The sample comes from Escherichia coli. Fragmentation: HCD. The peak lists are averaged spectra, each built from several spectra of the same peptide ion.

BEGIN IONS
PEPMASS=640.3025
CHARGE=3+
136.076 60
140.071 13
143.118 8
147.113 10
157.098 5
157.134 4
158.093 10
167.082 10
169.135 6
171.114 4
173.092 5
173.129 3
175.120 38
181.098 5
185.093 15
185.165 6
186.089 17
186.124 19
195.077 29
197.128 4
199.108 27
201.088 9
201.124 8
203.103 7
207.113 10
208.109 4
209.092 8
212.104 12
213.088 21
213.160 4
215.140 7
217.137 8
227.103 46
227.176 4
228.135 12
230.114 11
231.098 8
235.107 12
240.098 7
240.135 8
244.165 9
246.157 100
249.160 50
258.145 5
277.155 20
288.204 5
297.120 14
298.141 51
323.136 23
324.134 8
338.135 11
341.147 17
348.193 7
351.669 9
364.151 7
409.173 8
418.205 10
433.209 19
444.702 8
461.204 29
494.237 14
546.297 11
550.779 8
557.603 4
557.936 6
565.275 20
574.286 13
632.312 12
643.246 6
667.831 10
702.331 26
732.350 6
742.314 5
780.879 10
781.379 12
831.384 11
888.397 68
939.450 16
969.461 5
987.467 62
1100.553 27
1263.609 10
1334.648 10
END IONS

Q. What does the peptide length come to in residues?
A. Residue count: 17.

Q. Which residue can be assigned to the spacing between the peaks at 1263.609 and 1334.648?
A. The distance between the peaks is 71.039, which fits the residue mass of alanine (A), 71.037.

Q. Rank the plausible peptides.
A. ETQPEAYIVGEHFGDAR
Conf.: 99%

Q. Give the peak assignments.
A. 136.076 = imm. Y | 157.098 = int. VG | 158.093 = y(1)-NH3 | 173.092 = int. EA-CO | 175.120 = y(1) | 181.098 = y(3)(2+) | 185.165 = int. IV-CO | 199.108 = int. PE-CO | 201.088 = int. EA | 203.103 = a(2) | 207.113 = int. AY-CO | 209.092 = int. PE-H2O | 212.104 = int. TQ-H2O | 213.088 = b(2)-H2O | 213.160 = int. IV | 227.103 = int. PE | 230.114 = int. TQ | 231.098 = b(2) | 235.107 = int. AY | 246.157 = y(2) | 249.160 = int. YI-CO | 277.155 = int. YI | 298.141 = int. PEA | 324.134 = int. GEH | 341.147 = b(3)-H2O | 348.193 = int. AYI | 351.669 = y(6)(2+) | 364.151 = int. EAY | 418.205 = y(4) | 444.702 = y(8)(2+) | 461.204 = int. PEAY | 494.237 = y(9)(2+) | 550.779 = y(10)(2+) | 565.275 = y(5) | 574.286 = int. PEAYI | 632.312 = y(11)(2+) | 667.831 = y(12)(2+) | 702.331 = y(6) | 732.350 = y(13)(2+) | 780.879 = y(14)(2+) | 781.379 = y(14)(2+) iso1 | 831.384 = y(7) | 888.397 = y(8) | 969.461 = y(9)-H2O | 987.467 = y(9) | 1100.553 = y(10) | 1263.609 = y(11) | 1334.648 = y(12)

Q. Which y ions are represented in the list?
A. y1, y2, y3, y4, y5, y6, y7, y8, y9, y10, y11, y12, y13 and y14.

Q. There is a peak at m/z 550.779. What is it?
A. m/z: 550.779 | Ion: y(10)(2+) | Description: the last 10 residues (IVGEHFGDAR), charge 2+

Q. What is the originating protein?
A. Maltodextrin glucosidase (malZ, P21517), residues 363 to 379.

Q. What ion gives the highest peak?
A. m/z 246.157 represents y(2), namely the last 2 residues (AR), charge 1+.